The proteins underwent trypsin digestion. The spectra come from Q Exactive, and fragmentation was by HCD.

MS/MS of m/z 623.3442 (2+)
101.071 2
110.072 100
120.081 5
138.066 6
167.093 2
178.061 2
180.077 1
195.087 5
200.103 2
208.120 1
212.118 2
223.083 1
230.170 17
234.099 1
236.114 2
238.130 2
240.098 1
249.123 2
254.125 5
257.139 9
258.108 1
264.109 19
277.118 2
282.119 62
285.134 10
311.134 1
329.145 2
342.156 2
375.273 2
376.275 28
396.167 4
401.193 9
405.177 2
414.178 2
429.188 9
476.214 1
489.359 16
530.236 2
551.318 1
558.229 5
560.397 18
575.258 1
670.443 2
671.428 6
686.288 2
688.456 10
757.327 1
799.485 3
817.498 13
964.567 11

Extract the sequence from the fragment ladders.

Precursor m/z = 623.3442, charge = 2+, neutral mass = 1244.674 Da.

In the y series, reading runs from the C-terminus and begins at water plus a proton (19.018):
y1 376.275: +357.257 = K(+229.16)
y2 489.359: +113.084 = L/I
y3 560.397: +71.038 = A
y4 688.456: +128.059 = Q
y5 817.498: +129.042 = E
y6 964.567: +147.069 = F
Last y ion to MH+: 281.11 = an unresolved gap

b series (read from the N-terminus; start 1.007, a proton):
b(n) 282.119: +281.112 = an unresolved gap
b(n) 429.188: +147.069 = F
b(n) 558.229: +129.041 = E
b(n) 686.288: +128.059 = Q
b(n) 757.327: +71.039 = A
Subtract the last b ion from the whole peptide (MH+, less water): 470.34 = a gap that fits K(+229.16) + L/I (order open)

So far the sequence reads [281.112 Da]FEQALK[+229.1629], with masses in place of the unread parts. L = Leu or Ile.

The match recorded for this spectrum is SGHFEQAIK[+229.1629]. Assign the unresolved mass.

SGH weighs 281.112, for the gap of 281.112.
Total: 1244.672 Da calculated, 1244.674 Da from the precursor.

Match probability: 0.99
Ions assigned:
101.071: Imm-Q
110.072: Imm-H
120.081: Imm-F
167.093: internal GH-28
195.087: internal GH
200.103: internal QA
230.170: intact tag
240.098: internal EQ-18
249.123: internal FE-28
254.125: a3
257.139: internal HF-28
258.108: internal EQ
264.109: b3-18
277.118: internal FE
282.119: b3
285.134: internal HF
311.134: internal EQA-18
329.145: internal EQA
342.156: internal GHF
376.275: y1
396.167: internal HFE-18
401.193: a4
405.177: internal FEQ
414.178: internal HFE
429.188: b4
476.214: internal FEQA
489.359: y2
530.236: a5
551.318: y7^2
558.229: b5
560.397: y3
670.443: y4-18
671.428: y4-17
686.288: b6
688.456: y4
757.327: b7
799.485: y5-18
817.498: y5
964.567: y6